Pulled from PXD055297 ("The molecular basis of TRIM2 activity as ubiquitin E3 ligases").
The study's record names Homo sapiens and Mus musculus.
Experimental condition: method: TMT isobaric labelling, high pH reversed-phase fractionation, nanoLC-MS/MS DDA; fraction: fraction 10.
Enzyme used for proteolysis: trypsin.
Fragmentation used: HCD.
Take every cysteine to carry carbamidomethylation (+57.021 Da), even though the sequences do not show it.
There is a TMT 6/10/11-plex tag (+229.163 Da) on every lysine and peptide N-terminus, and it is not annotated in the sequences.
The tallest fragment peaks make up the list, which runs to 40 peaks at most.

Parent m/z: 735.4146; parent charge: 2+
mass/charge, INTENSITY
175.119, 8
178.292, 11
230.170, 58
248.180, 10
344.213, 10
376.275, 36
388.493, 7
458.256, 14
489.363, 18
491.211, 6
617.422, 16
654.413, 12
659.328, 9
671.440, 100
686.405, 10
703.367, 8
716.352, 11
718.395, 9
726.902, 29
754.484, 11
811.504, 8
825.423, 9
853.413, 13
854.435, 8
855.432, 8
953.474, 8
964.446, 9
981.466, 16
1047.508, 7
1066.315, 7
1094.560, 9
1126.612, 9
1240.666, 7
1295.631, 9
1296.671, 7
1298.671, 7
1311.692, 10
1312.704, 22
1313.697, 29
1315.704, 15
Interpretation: NNSNGHQLK (prob. 0.99)
Calculated monoisotopic mass: 1468.8152 Da; Mass error: -0.4 ppm; Intensity explained: 47%; Cleavages seen: 7 of 8; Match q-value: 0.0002; Measured neutral mass: 1468.815 Da
Interpreted peaks: y1 = 376.275 | y2 = 489.363 | y3 = 617.422 | y4 = 754.484 | y5 = 811.504 | y8 = 1126.612 | b1 = 344.213 | b2 = 458.256 | b4 = 659.328 | b5 = 716.352 | b6 = 853.413 | b7 = 981.466 | b8 = 1094.560 | b7-NH3 = 964.446 | a7 = 953.474 | p-NH3 2+ = 726.902 | cleaved tag = 230.170